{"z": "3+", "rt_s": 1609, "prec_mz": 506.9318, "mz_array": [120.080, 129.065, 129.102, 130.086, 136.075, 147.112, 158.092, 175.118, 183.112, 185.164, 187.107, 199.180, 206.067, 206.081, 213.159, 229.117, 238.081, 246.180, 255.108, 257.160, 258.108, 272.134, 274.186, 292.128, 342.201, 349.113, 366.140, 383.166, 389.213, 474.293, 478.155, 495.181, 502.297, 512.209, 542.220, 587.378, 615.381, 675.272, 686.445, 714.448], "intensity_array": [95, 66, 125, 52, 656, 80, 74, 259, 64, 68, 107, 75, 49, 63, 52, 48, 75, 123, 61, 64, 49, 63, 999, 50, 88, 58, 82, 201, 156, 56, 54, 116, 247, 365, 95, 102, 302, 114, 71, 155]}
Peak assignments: y1 at 147.112 | y2 at 246.180 | y4 at 474.293 | y5 at 587.378 | y6 at 686.445 | b4 at 542.220 | y1-H2O at 129.102 | y1-NH3 at 130.086 | internal-LLD at 342.201 | imm. Y at 136.075
Proposed peptides:
1) [+42.0106]-QNQEYQVLLDVK, fair, 65%

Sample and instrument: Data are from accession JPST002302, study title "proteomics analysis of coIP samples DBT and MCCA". Organism: Mus musculus. The sample: genotype: wild type; treatment: anti-MCCA antibody pull-down. Cleaved with trypsin. Fragmentation was carried out by HCD, with Q Exactive as the instrument.